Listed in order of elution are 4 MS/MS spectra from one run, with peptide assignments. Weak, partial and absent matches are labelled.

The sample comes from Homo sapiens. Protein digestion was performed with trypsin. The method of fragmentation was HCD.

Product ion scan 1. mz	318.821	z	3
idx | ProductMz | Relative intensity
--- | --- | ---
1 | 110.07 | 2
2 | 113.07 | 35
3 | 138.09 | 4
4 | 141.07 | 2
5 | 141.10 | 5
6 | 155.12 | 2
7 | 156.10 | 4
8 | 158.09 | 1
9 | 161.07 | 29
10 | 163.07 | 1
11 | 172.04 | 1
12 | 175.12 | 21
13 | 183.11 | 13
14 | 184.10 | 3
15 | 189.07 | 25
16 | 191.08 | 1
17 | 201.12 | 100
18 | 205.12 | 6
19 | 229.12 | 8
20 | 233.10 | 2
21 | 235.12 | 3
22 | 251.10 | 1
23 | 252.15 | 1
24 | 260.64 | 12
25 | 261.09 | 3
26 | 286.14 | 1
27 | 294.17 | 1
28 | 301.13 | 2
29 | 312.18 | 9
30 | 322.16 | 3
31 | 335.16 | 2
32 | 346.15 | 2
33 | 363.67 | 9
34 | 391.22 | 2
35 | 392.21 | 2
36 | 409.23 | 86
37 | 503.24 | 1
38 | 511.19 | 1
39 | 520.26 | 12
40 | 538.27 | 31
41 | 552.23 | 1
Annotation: 175.12 y1 +R; 312.18 y2 +H; 409.23 y3 +P; 205.12 y3^2; 538.27 y4 +E; 335.16 y5^2 +M; 363.67 y6^2 +G; 229.12 b2 +DL; 286.14 b3 +G; 158.09 y1-17; 294.17 y2-18; 391.22 y3-18; 392.21 y3-17; 520.26 y4-18; 260.64 y4-18^2; 201.12 a2; 161.07 internal GM-28; 189.07 internal GM; 233.10 internal ME-28; 235.12 internal PH; 261.09 internal ME; 110.07 imm(H)
Peptide: DLGMEPHR
How sure: 99%

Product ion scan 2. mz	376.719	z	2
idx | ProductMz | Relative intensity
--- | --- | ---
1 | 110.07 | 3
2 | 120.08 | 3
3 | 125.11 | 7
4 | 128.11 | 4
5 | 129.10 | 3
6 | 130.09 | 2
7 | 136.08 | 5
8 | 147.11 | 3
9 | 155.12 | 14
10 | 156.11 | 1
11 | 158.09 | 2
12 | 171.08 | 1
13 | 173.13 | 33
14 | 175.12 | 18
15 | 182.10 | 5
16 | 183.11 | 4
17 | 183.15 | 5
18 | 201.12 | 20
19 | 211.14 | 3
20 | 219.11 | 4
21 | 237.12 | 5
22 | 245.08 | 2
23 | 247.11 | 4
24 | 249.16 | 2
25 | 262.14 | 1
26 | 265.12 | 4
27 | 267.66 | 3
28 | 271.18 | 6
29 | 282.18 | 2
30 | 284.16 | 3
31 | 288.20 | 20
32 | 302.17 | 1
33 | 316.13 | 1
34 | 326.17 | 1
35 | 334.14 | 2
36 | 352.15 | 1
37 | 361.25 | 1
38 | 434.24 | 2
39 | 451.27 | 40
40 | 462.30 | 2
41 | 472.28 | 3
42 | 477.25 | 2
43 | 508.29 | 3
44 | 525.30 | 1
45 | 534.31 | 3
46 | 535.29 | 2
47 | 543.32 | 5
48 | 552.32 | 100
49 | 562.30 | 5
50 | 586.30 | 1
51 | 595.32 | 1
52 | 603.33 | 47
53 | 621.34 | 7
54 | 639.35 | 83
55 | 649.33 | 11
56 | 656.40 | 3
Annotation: 175.12 y1 +R; 288.20 y2 +I; 451.27 y3 +Y; 552.32 y4 +T; 639.35 y5 +S; 201.12 b2 +LS; 302.17 b3 +T; 158.09 y1-17; 271.18 y2-17; 434.24 y3-17; 534.31 y4-18; 535.29 y4-17; 267.66 y4-18^2; 621.34 y5-18; 183.11 b2-18; 284.16 b3-18; 173.13 a2; 237.12 internal TY-28; 247.11 internal TY-18; 265.12 internal TY; 334.14 internal STY-18; 352.15 internal STY; 136.08 imm(Y)
Peptide: LSTYIR
How sure: 75%
Alternatives: LSTYLR [25%]
The I/L forms fit the peaks equally well.

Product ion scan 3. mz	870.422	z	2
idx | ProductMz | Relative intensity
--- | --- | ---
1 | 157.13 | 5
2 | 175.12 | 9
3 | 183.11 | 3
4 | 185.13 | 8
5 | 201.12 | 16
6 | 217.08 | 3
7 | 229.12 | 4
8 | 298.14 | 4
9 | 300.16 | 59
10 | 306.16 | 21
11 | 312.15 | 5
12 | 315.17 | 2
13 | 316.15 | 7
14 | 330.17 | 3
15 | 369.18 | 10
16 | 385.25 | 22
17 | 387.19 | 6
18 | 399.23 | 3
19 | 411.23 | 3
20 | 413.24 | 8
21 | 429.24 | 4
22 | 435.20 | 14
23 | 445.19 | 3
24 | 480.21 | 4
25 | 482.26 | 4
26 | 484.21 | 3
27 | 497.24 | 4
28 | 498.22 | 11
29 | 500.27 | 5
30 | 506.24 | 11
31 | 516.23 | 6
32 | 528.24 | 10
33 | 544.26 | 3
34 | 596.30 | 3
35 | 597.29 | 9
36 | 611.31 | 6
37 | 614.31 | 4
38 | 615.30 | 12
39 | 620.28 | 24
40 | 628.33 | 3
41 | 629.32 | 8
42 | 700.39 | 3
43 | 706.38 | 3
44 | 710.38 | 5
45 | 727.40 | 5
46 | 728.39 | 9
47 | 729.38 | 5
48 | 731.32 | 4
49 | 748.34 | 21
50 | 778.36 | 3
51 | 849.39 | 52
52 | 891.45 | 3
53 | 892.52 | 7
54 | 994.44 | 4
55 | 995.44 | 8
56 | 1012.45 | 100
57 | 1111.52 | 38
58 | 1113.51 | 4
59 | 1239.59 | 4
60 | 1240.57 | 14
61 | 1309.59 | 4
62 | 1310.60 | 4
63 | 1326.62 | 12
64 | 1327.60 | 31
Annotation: 175.12 y1 +R; 306.16 y2 +M; 435.20 y3 +E; 506.24 y4 +A; 620.28 y5 +N; 748.34 y6 +Q; 849.39 y7 +T; 1012.45 y8 +Y; 1111.52 y9 +V; 1240.57 y10 +Q[Deamidated]; 1327.60 y11 +S; 778.36 y13^2 +DI; 185.13 b2 +IA; 300.16 b3 +D; 413.24 b4 +I; 500.27 b5 +S; 629.32 b6 +Q[Deamidated]; 728.39 b7 +V; 891.45 b8 +Y; 731.32 y6-17; 994.44 y8-18; 995.44 y8-17; 498.22 y8-17^2; 1309.59 y11-18; 482.26 b5-18; 611.31 b6-18; 710.38 b7-18; 157.13 a2; 385.25 a4; 700.39 a7; 183.11 internal IS-18; 201.12 internal IS; 217.08 internal SQ[Deamidated]; 229.12 internal DI; 298.14 internal DIS-18; 312.15 internal ISQ[Deamidated]-18; 316.15 internal DIS; 330.17 internal ISQ[Deamidated]; 387.19 internal ADIS; 429.24 internal ISQ[Deamidated]V; 445.19 internal DISQ[Deamidated]; 1310.60 y11-18 13C
Peptide: IADISQ[Deamidated]VYTQNAEMR
How sure: 99%

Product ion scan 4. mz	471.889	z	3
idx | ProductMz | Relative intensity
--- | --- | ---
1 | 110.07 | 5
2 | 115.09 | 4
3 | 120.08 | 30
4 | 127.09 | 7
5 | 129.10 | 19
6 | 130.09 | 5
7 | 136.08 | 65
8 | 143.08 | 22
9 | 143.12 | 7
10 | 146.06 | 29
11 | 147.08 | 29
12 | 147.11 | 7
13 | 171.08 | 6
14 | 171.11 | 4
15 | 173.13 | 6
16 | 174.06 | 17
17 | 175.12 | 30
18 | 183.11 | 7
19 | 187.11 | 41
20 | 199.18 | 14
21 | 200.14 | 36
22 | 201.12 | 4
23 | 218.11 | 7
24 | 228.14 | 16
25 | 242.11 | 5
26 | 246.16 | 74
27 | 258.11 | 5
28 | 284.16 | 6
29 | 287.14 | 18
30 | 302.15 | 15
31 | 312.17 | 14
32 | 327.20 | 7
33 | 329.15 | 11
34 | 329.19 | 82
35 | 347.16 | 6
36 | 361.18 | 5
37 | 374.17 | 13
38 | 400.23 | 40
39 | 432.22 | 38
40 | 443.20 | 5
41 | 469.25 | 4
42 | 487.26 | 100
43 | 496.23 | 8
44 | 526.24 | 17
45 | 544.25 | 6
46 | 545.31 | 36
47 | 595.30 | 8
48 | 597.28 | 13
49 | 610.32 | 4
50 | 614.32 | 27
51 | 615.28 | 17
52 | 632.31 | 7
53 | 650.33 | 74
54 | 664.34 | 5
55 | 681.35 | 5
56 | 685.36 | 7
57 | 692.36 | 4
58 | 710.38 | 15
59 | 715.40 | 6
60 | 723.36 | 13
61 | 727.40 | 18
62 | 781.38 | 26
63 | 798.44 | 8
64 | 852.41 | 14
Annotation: 175.12 y1 +R; 329.19 y3 +PG; 400.23 y4 +A; 487.26 y5 +S; 650.33 y6 +Y; 781.38 y7 +M; 852.41 y8 +A; 174.06 b1 +[Acetyl]-M; 287.14 b2 +L; 374.17 b3 +S; 312.17 y3-17; 469.25 y5-18; 632.31 y6-18; 443.20 b4-18; 544.25 b5-18; 615.28 b6-18; 146.06 a1; 173.13 internal LS-28; 183.11 internal LS-18; 201.12 internal LS; 347.16 internal SSTA; 136.08 imm(Y)
Peptide: [Acetyl]-MLSSTAMYSAPGR
How sure: 99%